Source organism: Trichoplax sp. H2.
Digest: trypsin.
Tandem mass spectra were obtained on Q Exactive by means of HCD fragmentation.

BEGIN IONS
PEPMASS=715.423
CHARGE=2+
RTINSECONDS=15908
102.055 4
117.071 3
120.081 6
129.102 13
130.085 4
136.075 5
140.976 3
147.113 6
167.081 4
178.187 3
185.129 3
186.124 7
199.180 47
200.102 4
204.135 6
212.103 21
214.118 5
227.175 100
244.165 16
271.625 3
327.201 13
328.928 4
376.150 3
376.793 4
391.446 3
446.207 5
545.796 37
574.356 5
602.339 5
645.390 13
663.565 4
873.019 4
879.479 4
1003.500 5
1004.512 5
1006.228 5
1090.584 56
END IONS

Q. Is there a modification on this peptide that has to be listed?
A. None to report.

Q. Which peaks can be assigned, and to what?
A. y1 +K (147.113), y2 +G (204.135), y6 (574.356), y7 +A (645.390), y9 +YA (879.479), y11 +PN (1090.584), y11(2+) (545.796), y12(2+) +I (602.339), b2 +LL (227.175), y1-H2O (129.102), y1-NH3 (130.085), y2-H2O (186.124), a2 (199.180), internal AAG (200.102), internal PN (212.103), imm(Y) (136.075)

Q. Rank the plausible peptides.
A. LLIPNYAAGSIIGK 99%

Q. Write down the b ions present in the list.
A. b2.

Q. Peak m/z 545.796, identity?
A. Ion: y11(2+). m/z: 545.796. Corresponds to the last 11 residues (PNYAAGSIIGK), charge 2+.

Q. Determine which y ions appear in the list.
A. y1, y2, y6, y7, y9, y11 and y12.